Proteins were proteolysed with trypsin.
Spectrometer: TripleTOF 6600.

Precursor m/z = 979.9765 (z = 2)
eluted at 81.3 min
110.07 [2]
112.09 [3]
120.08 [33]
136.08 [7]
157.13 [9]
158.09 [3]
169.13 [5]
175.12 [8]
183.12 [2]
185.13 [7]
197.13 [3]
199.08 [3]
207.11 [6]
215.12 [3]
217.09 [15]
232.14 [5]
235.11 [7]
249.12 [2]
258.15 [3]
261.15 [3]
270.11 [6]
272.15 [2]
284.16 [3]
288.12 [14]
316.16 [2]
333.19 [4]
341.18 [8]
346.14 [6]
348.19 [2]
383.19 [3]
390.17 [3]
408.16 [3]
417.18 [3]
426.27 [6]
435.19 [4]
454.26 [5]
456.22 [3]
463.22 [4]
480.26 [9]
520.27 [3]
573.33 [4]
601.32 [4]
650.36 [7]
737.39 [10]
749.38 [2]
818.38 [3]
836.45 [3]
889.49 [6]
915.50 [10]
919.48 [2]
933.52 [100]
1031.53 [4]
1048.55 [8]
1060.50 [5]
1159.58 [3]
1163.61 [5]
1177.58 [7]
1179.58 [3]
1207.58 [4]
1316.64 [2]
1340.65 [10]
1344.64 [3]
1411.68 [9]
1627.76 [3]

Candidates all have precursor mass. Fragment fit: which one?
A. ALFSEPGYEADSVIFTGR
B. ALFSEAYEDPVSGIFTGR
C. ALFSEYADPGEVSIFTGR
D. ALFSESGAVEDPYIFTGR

The peptide is ALFSEAYEDPVSGIFTGR (B).

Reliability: near certain, 99%
Peak labels: 112.09 R-NH3 immonium | 120.08 F immonium | 136.08 Y immonium | 157.13 a2 | 158.09 y1-NH3 | 169.13 internal PV-CO | 175.12 y1 | 185.13 b2 | 197.13 internal PV | 207.11 internal FS-CO | 215.12 y2-NH3 | 232.14 y2 | 235.11 internal FS | 258.15 internal SGI | 270.11 internal SEA-H2O | 284.16 internal PVS | 288.12 internal SEA | 316.16 y3-NH3 | 333.19 y3 | 348.19 internal LFS | 463.22 y4-NH3 | 480.26 y4 | 650.36 y6 | 737.39 y7 | 836.45 y8 | 915.50 y9-H2O | 933.52 y9 | 1031.53 y10-NH3 | 1048.55 y10 | 1159.58 y11-H2O | 1177.58 y11 | 1340.65 y12 | 1411.68 y13 | 1627.76 y15